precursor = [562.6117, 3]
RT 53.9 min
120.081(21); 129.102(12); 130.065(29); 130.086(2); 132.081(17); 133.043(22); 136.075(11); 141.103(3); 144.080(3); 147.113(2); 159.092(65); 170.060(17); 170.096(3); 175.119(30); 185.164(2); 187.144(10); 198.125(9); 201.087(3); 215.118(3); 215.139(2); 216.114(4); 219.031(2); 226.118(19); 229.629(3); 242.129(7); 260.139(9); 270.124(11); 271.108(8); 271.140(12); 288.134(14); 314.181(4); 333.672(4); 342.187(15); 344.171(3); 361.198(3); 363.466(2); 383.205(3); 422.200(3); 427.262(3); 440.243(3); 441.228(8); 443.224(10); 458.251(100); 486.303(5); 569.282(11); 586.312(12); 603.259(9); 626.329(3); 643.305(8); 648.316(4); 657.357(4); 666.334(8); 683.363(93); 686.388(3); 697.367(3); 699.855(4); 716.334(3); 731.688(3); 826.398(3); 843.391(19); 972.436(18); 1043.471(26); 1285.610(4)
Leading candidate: WTIK[GG]AEC[Carbamidomethyl]PQPWR
Confidence: confident, 99%
PTMs: a diglycine remnant of ubiquitin on K4 and carbamidomethylation on C7
Chemical formula: C76H112N22O20S
Calculated monoisotopic mass: 1684.8144 Da
Intensity explained: 75%
Cleavages seen: 10 of 11
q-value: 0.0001
Protein's organism: Mus musculus
Measured neutral mass: 1684.813 Da
Residues the ladder does not order: W1-T2
What each peak is: y3 (458.251); y5 (683.363); W immonium (159.092); y1 (175.119); y8 (1043.471); C(cam) immonium (133.043); y6 (843.391); PQ internal (226.118); y7 (972.436); y5++ (342.187); b2 (288.134); y4 (586.312); y4-NH3 (569.282); b2-H2O (270.124); K[GG]AE internal (443.224); TI-CO internal (187.144); a2 (260.139); PQ-CO internal (198.125); K[GG]AEC[Carbamidomethyl] internal (603.259); y9++ (643.305); y5-NH3 (666.334); y3-NH3 (441.228); y9 (1285.610); y10++ (699.855); K[GG]A internal (314.181); y5-NH3++ (333.672); y3++ (229.629); b5-NH3 (697.367); y6++ (422.200); y3-H2O (440.243); y2-NH3 (344.171); AE internal (201.087); y2 (361.198); b3-H2O (383.205); b4-NH3 (626.329); TI internal (215.139)

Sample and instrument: The sample derives from Mus musculus. Sample details: material: macrophages; treatment: vehicle (PBS); extract: K-ε-GG ubiquitin remnant peptide enrichment. Digest: trypsin. Note that the data were acquired on Q Exactive with HCD fragmentation.